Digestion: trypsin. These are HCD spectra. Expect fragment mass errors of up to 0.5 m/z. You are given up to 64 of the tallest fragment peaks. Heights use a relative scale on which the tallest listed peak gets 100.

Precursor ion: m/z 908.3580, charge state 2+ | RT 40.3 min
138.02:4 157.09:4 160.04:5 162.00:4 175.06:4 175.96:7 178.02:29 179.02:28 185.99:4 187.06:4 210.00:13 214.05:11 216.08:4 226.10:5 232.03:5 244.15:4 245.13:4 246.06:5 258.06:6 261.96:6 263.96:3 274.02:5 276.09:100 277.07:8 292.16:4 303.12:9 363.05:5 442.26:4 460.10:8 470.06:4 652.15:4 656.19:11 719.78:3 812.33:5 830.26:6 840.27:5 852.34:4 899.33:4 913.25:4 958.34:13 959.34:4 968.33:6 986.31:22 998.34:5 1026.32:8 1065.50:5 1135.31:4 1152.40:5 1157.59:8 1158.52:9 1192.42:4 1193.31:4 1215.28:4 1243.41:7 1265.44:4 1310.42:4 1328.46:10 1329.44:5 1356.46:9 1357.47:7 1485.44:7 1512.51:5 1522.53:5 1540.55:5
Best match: SSGVGEC[Carbamidomethyl]GDHPC[Carbamidomethyl]LPSPC[Carbamidomethyl] - 99%
Formula: C71H110N22O28S3; Calculated mass: 1814.7022 Da; Error: -0.4 ppm; Cleavages seen: 9 of 16; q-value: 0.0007; Precursor neutral mass: 1814.701 Da; Cleavage: one end was not made by the enzyme; Order taken from the database: G5-H10, P11-C12
Labelled peaks: 276.09 is y2, 179.02 is y1, 986.31 is b10, 958.34 is a10, 214.05 is b3-H2O, 1328.46 is a13, 1356.46 is b13, 303.12 is a4, 460.10 is y4, 1243.41 is b12, 1485.44 is y13, 1357.47 is b13 isotope, 258.06 is y2-H2O, 968.33 is b10-H2O, 830.26 is y7, 232.03 is b3, 1522.53 is b15-H2O, 1540.55 is b15, 363.05 is y3, 175.06 is b2, 157.09 is b2-H2O, 899.33 is precursor-H2O²⁺, 162.00 is y1-NH3